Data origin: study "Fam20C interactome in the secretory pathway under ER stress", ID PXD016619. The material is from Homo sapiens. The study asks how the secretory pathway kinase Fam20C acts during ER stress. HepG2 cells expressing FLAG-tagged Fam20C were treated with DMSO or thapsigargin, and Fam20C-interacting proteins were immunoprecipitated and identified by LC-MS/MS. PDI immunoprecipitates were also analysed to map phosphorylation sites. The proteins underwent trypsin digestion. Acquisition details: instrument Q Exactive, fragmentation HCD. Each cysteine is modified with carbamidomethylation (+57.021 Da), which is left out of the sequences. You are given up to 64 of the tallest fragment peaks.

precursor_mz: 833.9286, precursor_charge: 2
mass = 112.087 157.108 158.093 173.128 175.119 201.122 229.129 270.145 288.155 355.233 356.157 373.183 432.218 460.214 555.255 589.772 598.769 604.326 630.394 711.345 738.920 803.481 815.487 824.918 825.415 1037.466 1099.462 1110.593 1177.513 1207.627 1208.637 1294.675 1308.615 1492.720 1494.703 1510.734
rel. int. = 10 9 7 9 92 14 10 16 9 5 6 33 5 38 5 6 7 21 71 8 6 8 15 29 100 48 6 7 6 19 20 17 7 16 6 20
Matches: {"RSESPPGPGGDASLLAR": 0.99}
Modifications: none
Molecular formula: C69H115N23O25
Bond coverage: 8 of 16
From protein: Extracellular serine/threonine protein kinase FAM20C (FAM20C, Q8IXL6)
Residues: 147-163
Protein's organism: Homo sapiens
Neutral mass: 1665.843 Da
Marked peaks:
175.12 → y1
630.39 → y6
1110.59 → y12
604.33 → y13++
1294.68 → y14
1510.73 → y16
373.18 → b3
460.21 → b4
711.35 → b7
1037.47 → b11
1308.62 → b14
1492.72 → b16
157.11 → y1-H2O
158.09 → y1-NH3
229.13 → y2-NH3
356.16 → b3-NH3
1177.51 → b13-H2O
432.22 → a4
824.92 → precursor-H2O++
825.42 → precursor-NH3++
173.13 → int. SL-CO
201.12 → int. SL
112.09 → imm. R-NH3